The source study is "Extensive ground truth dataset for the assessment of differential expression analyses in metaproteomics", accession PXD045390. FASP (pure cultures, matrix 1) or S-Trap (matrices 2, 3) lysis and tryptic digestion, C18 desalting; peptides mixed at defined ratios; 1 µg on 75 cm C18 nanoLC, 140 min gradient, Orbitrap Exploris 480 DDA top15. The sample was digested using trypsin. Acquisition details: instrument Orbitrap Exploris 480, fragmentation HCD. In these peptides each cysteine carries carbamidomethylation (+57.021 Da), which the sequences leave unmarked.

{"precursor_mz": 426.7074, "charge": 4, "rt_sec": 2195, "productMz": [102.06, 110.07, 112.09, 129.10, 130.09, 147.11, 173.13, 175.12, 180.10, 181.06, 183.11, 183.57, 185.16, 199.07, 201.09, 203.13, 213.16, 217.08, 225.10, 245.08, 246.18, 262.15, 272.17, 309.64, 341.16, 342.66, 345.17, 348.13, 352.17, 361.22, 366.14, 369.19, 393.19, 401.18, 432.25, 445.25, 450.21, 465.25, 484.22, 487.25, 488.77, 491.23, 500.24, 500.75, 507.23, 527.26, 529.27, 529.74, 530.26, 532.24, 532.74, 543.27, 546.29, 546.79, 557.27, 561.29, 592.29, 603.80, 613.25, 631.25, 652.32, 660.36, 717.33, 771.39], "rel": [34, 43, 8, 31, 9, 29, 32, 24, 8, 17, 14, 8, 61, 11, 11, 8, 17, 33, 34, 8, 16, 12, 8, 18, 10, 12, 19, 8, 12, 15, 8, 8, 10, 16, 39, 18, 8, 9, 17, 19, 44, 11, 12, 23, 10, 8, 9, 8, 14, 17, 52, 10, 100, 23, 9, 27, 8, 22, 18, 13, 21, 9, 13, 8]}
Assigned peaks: 147.11 is y1 +K; 445.25 is y7++; 488.77 is y8++ +S; 603.80 is y10++ +DD; 652.32 is y11++ +P; 487.25 is y12+++ +R; 530.26 is y13+++ +E; 245.08 is b2 +DE; 401.18 is b3 +R; 201.09 is b3++; 129.10 is y1-H2O; 130.09 is y1-NH3; 217.08 is a2; 369.19 is internal RPD; 102.06 is imm. E; 112.09 is imm. R-NH3
Proposed sequence: DERPDDSFRGERPK (secure, 99%)
PTMs: none
Calculated monoisotopic mass: 1702.8023 Da
Explained intensity: 27%
Backbone bonds with an ion: 7 of 13
Observed mass: 1702.800 Da
Residues the ladder does not order: F8-P13